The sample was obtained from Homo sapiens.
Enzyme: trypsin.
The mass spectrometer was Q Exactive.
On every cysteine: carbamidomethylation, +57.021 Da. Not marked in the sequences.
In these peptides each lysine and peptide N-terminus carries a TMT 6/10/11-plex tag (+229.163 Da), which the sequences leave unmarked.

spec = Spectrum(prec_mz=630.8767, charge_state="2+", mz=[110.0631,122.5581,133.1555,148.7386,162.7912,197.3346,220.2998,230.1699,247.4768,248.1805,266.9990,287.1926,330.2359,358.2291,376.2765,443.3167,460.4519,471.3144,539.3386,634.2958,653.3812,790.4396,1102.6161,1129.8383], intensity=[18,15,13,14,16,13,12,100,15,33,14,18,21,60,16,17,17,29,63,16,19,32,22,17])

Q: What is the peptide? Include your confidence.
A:
* GALHNYK	0.99

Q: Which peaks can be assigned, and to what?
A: {"y1+": 376.2765, "y2+": 539.3386, "y3+": 653.3812, "y4+": 790.4396, "b1+": 287.1926, "b2+": 358.2291, "b3+": 471.3144, "a2+": 330.2359, "a3+": 443.3167, "cleaved tag": 230.1699}